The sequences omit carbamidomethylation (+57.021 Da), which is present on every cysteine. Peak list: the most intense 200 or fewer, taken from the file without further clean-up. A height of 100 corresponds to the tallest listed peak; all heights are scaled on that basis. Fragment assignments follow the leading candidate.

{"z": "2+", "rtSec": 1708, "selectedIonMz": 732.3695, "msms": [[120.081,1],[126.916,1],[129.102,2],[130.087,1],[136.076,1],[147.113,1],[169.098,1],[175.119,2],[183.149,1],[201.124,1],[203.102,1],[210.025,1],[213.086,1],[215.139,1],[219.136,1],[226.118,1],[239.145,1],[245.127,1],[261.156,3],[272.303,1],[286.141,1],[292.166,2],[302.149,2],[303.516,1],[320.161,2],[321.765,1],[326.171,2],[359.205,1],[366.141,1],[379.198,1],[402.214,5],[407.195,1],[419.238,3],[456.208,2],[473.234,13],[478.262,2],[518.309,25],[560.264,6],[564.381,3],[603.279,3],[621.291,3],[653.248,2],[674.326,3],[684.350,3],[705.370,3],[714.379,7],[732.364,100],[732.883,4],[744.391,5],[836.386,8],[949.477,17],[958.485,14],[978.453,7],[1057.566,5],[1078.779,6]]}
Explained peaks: 147.113 (y1) | 261.156 (y2) | 473.234 (y4) | 560.264 (y5) | 744.391 (y7) | 958.485 (y9) | 1057.566 (y10) | 320.161 (b2) | 407.195 (b3) | 621.291 (b5) | 130.087 (y1-NH3) | 456.208 (y4-NH3) | 302.149 (b2-H2O) | 603.279 (b5-H2O) | 129.102 (a1) | 292.166 (a2) | 379.198 (a3) | 286.141 (int DVA) | 136.076 (imm(Y))
Candidate peptides:
1) [Formyl]-KYSVDVALSPDNK (weak, 50%)
2) K[Formyl]YSVDVALSPDNK (very weak, 35%)
The fragments leave the site open.

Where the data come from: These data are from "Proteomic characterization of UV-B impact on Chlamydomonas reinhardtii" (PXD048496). Sample from Chlamydomonas reinhardtii. Sample conditions: material: cells, membrane-enriched pellet; treatment: UV-B; time: 16 h; medium: High Salt Medium. The protein sample was treated with trypsin for digestion. Measurements were performed with Q Exactive HF as the instrument.